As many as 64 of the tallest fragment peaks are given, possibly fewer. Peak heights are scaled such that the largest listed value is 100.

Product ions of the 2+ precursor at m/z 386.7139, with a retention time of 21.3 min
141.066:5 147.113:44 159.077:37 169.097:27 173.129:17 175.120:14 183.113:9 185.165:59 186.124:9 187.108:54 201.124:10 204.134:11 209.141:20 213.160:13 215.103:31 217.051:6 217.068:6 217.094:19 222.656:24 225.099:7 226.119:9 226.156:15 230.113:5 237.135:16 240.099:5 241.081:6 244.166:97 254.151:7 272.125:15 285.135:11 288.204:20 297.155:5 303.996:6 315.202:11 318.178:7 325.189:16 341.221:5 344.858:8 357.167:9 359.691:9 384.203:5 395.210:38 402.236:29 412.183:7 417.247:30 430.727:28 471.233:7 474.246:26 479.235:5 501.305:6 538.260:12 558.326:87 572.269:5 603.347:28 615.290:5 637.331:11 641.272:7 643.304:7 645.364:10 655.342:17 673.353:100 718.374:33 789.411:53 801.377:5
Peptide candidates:
* VDGVSAPK	confident, 99%
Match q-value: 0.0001; From protein: Eukaryotic translation initiation factor 4B (EIF4B, F1MYS7); Protein positions: 535-542; Species: Bos taurus; Measured neutral mass: 771.413 Da
Matched peaks:
m/z 147.113: y1
m/z 187.108: a2
m/z 215.103: b2
m/z 226.156: y2-H2O
m/z 244.166: y2
m/z 272.125: b3
m/z 315.202: y3
m/z 402.236: y4
m/z 501.305: y5
m/z 558.326: y6
m/z 655.342: y7-H2O
m/z 673.353: y7

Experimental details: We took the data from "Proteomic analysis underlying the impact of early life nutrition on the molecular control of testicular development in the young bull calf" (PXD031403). The analysed material came from Bos taurus. Recorded for this sample: material: testes parenchyma. Proteolysis: trypsin. Instrument: Q Exactive (fragmentation by HCD).